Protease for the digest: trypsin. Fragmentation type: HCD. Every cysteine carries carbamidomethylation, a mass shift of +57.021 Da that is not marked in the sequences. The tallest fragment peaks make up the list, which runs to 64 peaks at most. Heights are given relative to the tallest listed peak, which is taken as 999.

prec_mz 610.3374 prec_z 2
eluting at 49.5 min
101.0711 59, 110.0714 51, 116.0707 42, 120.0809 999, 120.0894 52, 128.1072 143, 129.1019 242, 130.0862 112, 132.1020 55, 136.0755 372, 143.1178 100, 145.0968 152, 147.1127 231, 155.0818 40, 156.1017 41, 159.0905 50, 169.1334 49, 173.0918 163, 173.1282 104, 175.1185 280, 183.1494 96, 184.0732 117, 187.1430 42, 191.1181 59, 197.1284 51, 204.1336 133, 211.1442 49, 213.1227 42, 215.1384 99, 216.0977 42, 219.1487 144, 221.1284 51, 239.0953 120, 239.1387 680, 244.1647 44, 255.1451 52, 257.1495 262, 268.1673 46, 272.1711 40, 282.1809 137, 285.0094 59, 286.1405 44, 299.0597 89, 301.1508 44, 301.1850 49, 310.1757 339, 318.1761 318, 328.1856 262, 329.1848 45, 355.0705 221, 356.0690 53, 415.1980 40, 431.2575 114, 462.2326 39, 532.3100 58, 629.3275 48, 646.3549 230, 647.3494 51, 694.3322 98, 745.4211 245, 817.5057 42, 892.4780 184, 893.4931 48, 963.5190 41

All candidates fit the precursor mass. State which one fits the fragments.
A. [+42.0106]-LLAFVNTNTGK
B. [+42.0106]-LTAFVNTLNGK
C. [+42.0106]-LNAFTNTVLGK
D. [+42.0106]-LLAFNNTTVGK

B: [+42.0106]-LTAFVNTLNGK. Counting the matched b and y ions gives 3 for A, 12 for B, 3 for C and 4 for D.

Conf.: 0.99
Fragment matches: 120.0809 (immonium F), 128.1072 (a1), 129.1019 (y1-H2O), 130.0862 (y1-NH3), 145.0968 (int TA-CO), 147.1127 (y1), 155.0818 (int TA-H2O), 156.1017 (b1), 173.0918 (int TA), 187.1430 (int TL-CO), 197.1284 (int TL-H2O), 204.1336 (y2), 215.1384 (int TL), 216.0977 (int NT), 239.1387 (b2-H2O), 257.1495 (b2), 301.1508 (y3-NH3), 310.1757 (b3-H2O), 318.1761 (y3), 328.1856 (b3), 431.2575 (y4), 462.2326 (int FVNT), 532.3100 (y5), 629.3275 (y6-NH3), 646.3549 (y6), 745.4211 (y7), 892.4780 (y8), 963.5190 (y9)